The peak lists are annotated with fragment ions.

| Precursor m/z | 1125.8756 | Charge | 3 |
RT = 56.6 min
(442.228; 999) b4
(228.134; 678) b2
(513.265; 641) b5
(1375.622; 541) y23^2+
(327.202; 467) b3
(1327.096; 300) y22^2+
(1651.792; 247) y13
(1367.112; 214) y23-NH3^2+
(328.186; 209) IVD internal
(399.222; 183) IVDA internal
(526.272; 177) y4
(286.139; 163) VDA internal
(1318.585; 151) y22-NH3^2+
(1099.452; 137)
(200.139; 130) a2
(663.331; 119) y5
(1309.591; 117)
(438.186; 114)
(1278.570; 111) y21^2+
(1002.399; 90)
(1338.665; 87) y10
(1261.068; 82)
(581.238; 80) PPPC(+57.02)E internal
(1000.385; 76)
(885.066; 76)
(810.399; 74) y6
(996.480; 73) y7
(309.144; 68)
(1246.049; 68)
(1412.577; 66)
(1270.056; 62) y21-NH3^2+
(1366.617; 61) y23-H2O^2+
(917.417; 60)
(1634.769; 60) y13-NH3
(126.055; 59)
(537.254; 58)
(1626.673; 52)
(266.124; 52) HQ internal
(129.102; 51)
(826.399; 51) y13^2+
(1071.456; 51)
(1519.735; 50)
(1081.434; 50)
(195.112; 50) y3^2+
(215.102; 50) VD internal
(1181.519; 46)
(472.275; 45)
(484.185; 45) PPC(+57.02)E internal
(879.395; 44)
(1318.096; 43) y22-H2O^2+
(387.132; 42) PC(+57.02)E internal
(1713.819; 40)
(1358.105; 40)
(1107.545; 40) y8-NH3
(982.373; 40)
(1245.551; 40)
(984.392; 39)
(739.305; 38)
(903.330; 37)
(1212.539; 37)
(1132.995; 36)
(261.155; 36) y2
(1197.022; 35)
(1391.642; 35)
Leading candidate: (+43.01)-AIVDALPPPC(+57.02)ESAC(+57.02)TVPTDVDKWFHHQKN
Conf.: 99%
Chemical formula: C148H223N41O46S2
Precursor error: +7.0 ppm
Backbone bonds with an ion: 15 of 28
Species: Homo sapiens
Measured neutral mass: 3374.605 Da
Order taken from the database: A1-I2, P9-V16, P17-D19, V20-K22, K28-N29

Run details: The sample was taken from Homo sapiens. Conditions of this sample: clinical group: histologically normal; time: fetal; material: testis; extract: basic reversed-phase peptide fractionation; method: basic reversed-phase fractionation, LTQ Orbitrap Elite; fraction: 28. Which fragmentation method? HCD.